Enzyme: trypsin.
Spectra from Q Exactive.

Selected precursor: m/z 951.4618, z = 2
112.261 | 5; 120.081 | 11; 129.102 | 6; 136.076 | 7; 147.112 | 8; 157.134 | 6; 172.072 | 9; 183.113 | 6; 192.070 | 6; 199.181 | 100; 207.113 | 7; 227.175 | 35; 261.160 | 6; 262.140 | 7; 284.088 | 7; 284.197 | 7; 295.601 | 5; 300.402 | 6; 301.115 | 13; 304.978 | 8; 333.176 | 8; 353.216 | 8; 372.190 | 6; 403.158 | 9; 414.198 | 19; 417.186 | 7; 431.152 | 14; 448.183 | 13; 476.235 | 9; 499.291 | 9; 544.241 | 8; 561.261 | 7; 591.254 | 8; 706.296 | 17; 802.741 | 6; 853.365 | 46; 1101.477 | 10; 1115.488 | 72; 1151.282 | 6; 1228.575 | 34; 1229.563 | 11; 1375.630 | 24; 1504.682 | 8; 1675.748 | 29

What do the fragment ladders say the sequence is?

The precursor has m/z 951.4618 and charge 2+, which gives a neutral mass of 1900.909 Da.

For the y series, read from the C-terminus and start from water plus a proton (19.018):
y1 147.112: +128.094 = K
y2 262.140: +115.028 = D
y3 333.176: +71.036 = A
y4 476.235: +143.059 = E(+14.02)
y5 591.254: +115.019 = D
y6 706.296: +115.042 = D
y7 853.365: +147.069 = F
y9 1115.488: +262.123 = a gap (could be V + Y, in either order)
y10 1228.575: +113.087 = L/I
y11 1375.630: +147.055 = F
y12 1504.682: +129.052 = E
y14 1675.748: +171.066 = a gap (could be G + N, in either order)
The whole peptide (MH+) lies 226.17 above the last y ion, matching perhaps L/I + L/I

b series from the N-terminal end, starting value H+ (1.007):
b2 227.175: +226.168 = perhaps L/I + L/I
b3 284.197: +57.022 = G

The complement of y 1504.682 lies 114.04 from b 284.197: N

Result: [226.168 Da]GNEFL[262.123 Da]FDDE(me)ADK, incomplete where a mass is shown. Read L as L or I.

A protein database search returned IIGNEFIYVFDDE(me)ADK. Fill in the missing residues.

226.168: II, 226.168 by calculation
262.123: YV, 262.132 by calculation
Whole peptide: calculated 1900.909 Da, measured 1900.909.

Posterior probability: 0.85
Fragment annotation: y1 = 147.112 | y2 = 262.140 | y3 = 333.176 | y4 = 476.235 | y5 = 591.254 | y6 = 706.296 | y7 = 853.365 | y9 = 1115.488 | y10 = 1228.575 | y11 = 1375.630 | y12 = 1504.682 | y14 = 1675.748 | b2 = 227.175 | b3 = 284.197 | y1-18 = 129.102 | a2 = 199.181 | int. GN = 172.072 | int. FI = 261.160 | int. GNE = 301.115 | int. IGNE = 414.198 | int. GNEF = 448.183 | Imm-F = 120.081 | Imm-Y = 136.076